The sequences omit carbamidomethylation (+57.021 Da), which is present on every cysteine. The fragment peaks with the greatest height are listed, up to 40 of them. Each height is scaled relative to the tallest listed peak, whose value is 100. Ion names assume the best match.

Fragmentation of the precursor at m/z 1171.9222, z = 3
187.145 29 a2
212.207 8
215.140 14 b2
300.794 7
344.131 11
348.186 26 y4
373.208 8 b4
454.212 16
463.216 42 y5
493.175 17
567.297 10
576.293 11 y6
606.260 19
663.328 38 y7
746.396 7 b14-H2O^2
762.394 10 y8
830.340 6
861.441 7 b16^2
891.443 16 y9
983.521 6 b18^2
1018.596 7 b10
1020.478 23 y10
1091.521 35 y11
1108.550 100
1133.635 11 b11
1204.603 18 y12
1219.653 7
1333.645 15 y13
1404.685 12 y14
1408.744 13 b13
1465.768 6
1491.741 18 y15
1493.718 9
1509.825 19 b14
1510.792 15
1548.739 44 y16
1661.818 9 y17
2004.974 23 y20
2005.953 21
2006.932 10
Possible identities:
1. TIGTKPVAHIDQFTPDMLGSAELAEEVSLN[Deamidated]GSGK, probability 98%
PTMs: deamidation on N30
Calculated mass: 3512.7345 Da
Cleavages seen: 21 of 33
From protein: T-complex protein 1 subunit delta (Cct4, Q7TPB1)
Organism: Rattus norvegicus
Observed mass: 3512.745 Da
Stretches of unproven order: T1-I2, G3-T4, K5-I10, Q12-F13, P15-D16, G31-K34

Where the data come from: The sample was prepared from Rattus norvegicus. Recorded for this sample: strain: Sprague-Dawley; material: liver; treatment: none (standard diet alone); dose: 0 mg/kg body weight; medium: standard diet; time: 12 weeks. Proteins were proteolysed with trypsin. Recorded with HCD fragmentation (instrument: Q Exactive).